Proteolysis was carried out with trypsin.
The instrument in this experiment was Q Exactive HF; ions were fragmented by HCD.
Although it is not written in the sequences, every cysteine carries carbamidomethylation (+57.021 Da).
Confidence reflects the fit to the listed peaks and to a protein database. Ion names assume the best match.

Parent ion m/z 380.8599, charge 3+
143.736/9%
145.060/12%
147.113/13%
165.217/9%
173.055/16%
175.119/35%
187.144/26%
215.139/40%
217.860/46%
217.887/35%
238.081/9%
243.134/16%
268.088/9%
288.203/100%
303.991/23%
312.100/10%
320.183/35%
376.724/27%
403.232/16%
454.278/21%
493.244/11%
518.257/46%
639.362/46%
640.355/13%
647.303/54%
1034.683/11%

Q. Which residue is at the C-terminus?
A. Residue: lysine (K).

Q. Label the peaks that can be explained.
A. {"147.113": "y1", "454.278": "y4", "639.362": "y6", "320.183": "y6^2+", "376.724": "y7^2+", "173.055": "b2", "145.060": "a2"}

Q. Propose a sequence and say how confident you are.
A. DGDTLGQHGIK (prob. 0.99)

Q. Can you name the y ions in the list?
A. y1, y4, y6 and y7.

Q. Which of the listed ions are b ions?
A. b2.

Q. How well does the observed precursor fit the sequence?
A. Error in ppm: +0.7 (calculated m/z 380.8596).